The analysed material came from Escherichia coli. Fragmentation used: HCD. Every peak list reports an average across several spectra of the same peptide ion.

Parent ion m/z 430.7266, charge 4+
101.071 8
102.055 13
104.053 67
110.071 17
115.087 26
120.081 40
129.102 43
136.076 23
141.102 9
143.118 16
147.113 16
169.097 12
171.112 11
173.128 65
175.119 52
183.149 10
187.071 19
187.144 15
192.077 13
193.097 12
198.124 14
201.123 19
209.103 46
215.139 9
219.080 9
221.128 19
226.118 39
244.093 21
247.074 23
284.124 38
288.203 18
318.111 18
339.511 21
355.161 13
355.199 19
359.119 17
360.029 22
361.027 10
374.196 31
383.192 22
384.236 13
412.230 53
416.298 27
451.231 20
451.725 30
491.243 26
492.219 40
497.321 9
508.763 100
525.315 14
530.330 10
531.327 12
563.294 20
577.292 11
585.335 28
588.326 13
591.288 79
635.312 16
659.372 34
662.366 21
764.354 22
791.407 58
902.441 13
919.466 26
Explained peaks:
m/z 175.119: y_1+ +R
m/z 288.203: y_2+ +L
m/z 416.298: y_3+ +K
m/z 531.327: y_4+ +D
m/z 662.366: y_5+ +M
m/z 791.407: y_6+ +E
m/z 919.466: y_7+ +Q
m/z 508.763: y_8++ +P
m/z 339.511: y_8+++
m/z 209.103: b_2+ +AH
m/z 492.219: b_5+ +PAD
m/z 591.288: b_6+ +V
m/z 902.441: y_7-NH3+
m/z 451.231: y_7-H2O++
m/z 451.725: y_7-NH3++
m/z 563.294: a_6+
m/z 141.102: PA-CO internal
m/z 169.097: PA internal
m/z 187.071: AD internal
m/z 198.124: PQ-CO internal
m/z 219.080: MD-CO internal
m/z 226.118: PQ internal
m/z 247.074: MD internal
m/z 284.124: PAD internal
m/z 355.161: PQE internal
m/z 383.192: PADV internal
m/z 101.071: imm. Q
m/z 102.055: imm. E
m/z 104.053: imm. M
m/z 110.071: imm. H
Assignment: AHPADVLPQEMDKLR
Assignment confidence: firm
Lower-ranked matches: n/a
Molecular formula: C74H122N22O23S; Matched intensity: 55%; Bond coverage: 11 of 14; Protein match: Ribosomal protein uL16 3-hydroxylase (roxA, P27431)